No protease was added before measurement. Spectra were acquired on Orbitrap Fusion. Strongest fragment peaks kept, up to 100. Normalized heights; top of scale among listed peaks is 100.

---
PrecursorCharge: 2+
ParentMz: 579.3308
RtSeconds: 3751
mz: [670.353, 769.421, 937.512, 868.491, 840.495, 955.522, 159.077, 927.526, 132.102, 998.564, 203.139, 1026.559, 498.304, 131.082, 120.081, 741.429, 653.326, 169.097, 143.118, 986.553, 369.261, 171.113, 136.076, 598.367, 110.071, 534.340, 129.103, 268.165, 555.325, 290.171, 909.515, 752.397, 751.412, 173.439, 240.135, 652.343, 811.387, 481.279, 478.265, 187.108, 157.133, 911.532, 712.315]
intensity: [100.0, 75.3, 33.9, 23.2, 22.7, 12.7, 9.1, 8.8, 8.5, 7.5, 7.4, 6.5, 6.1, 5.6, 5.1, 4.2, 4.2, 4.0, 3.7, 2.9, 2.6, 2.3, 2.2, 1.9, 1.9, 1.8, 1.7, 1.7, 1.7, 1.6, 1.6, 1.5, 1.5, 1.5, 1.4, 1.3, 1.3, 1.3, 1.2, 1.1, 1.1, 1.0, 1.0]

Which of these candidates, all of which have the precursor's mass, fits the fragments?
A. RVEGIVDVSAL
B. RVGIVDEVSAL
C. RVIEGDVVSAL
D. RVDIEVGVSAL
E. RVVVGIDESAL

RVIEGDVVSAL (C).

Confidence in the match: firm
Ion assignments: internal SA-28 (131.082), y1 (132.102), internal SA (159.077), internal VS-18 (169.097), internal VS (187.108), y2 (203.139), y3 (290.171), b3 (369.261), b9^2 (478.265), b4-17 (481.279), b4 (498.304), b5 (555.325), b6-18 (652.343), b6-17 (653.326), b6 (670.353), a7 (741.429), b7-18 (751.412), b7-17 (752.397), b7 (769.421), a8 (840.495), b8 (868.491), a9 (927.526), b9-18 (937.512), b9 (955.522), a10 (998.564), b10 (1026.559)